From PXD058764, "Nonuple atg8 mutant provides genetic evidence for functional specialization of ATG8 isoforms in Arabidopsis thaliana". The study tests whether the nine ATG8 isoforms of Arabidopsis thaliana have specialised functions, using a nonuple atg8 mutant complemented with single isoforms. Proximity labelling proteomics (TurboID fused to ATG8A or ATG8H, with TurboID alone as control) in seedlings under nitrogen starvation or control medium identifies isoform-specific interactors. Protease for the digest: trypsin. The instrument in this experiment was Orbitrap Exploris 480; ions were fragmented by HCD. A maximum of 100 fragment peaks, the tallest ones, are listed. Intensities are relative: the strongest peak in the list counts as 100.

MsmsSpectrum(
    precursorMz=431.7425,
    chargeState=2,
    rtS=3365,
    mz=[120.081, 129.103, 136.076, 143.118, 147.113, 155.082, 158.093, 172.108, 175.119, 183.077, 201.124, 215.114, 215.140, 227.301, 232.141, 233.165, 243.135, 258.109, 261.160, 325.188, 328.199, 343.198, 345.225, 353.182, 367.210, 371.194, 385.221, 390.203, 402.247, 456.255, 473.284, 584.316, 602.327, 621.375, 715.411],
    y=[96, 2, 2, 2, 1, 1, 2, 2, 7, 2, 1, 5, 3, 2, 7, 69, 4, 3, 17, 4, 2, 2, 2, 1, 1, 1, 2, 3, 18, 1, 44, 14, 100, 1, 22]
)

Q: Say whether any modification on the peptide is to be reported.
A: No.

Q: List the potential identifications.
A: {"FLEAGIGR": "almost certain"}

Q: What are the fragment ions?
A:
- 120.081: immonium F
- 158.093: y1-NH3
- 175.119: y1
- 215.114: y2-NH3
- 215.140: int LE-CO
- 232.141: y2
- 233.165: a2
- 243.135: int LE
- 258.109: int EAG
- 261.160: b2
- 328.199: y3-NH3
- 345.225: y3
- 371.194: int LEAG
- 385.221: y4-NH3
- 390.203: b3
- 402.247: y4
- 456.255: y5-NH3
- 473.284: y5
- 584.316: y6-H2O
- 602.327: y6
- 715.411: y7

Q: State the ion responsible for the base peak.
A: Peak at m/z 602.327, assigned y6: the last 6 residues (EAGIGR), charge 1+.

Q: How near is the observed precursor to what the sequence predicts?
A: Taking 431.7427 as the calculated m/z, the error equals -0.5 ppm.

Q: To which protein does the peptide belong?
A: Peroxisomal fatty acid beta-oxidation multifunctional protein MFP2 (MFP2, Q9ZPI5), residues 347 to 354 (not unique: other genes encoding it, 3).